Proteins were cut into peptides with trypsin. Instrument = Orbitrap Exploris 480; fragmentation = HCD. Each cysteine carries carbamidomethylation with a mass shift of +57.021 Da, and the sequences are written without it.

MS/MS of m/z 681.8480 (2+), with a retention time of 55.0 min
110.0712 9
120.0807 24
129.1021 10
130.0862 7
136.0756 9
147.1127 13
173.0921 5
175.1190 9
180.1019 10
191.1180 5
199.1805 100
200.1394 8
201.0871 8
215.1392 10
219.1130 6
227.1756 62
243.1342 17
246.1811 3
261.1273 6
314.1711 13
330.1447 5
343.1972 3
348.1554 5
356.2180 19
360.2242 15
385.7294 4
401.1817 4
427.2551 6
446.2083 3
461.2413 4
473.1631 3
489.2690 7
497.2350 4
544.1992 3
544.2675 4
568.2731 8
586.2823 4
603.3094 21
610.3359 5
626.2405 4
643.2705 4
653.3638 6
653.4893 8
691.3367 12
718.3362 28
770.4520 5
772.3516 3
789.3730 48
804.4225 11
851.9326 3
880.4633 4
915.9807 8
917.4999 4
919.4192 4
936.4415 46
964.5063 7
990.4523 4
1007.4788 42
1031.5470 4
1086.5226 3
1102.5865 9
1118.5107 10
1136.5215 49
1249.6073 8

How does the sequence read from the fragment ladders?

Since the precursor at m/z 681.8480 has charge 2+, its neutral mass is 1361.681 Da.

y-ion series, C-terminus onward, starting at 19.018 (water plus a proton):
y1 147.1127: +128.0949 = K
y2 246.1811: +99.0684 = V
y3 360.2242: +114.0431 = N
y4 489.2690: +129.0448 = E
y5 603.3094: +114.0404 = N
y6 718.3362: +115.0268 = D
y7 789.3730: +71.0368 = A
y8 936.4415: +147.0685 = F
y9 1007.4788: +71.0373 = A
y10 1136.5215: +129.0427 = E
y11 1249.6073: +113.0858 = L/I
From the last y ion up to MH+: 113.08 = L/I

The b ions, taken from the N-terminus, build up from a proton (1.007):
b2 227.1756: +226.1683 = tentatively L/I + L/I
b3 356.2180: +129.0424 = E
b4 427.2551: +71.0371 = A

Match: ILEAFADNENVK, calculated mass 1361.683 Da. The steps do not tell L from I, so the letters chosen there are not shown by the ladders.

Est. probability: 99%
Peak annotations: 199.1805 a2 | 227.1756 b2 | 1136.5215 y10 | 789.3730 y7 | 936.4415 y8 | 1007.4788 y9 | 718.3362 y6 | 120.0807 F immonium | 603.3094 y5 | 356.2180 b3 | 243.1342 LE internal | 360.2242 y3 | 314.1711 LEA internal | 147.1127 y1 | 129.1021 y1-H2O | 1118.5107 y10-H2O | 215.1392 LE-CO internal | 201.0871 EA internal | 1249.6073 y11 | 130.0862 y1-NH3 | 489.2690 y4 | 219.1130 AF internal | 427.2551 b4 | 191.1180 AF-CO internal | 173.0921 EA-CO internal | 330.1447 EAF-H2O internal | 348.1554 EAF internal | 990.4523 y9-NH3 | 461.2413 LEAF internal | 919.4192 y8-NH3 | 586.2823 y5-NH3 | 473.1631 DNEN internal | 772.3516 y7-NH3 | 343.1972 y3-NH3 | 246.1811 y2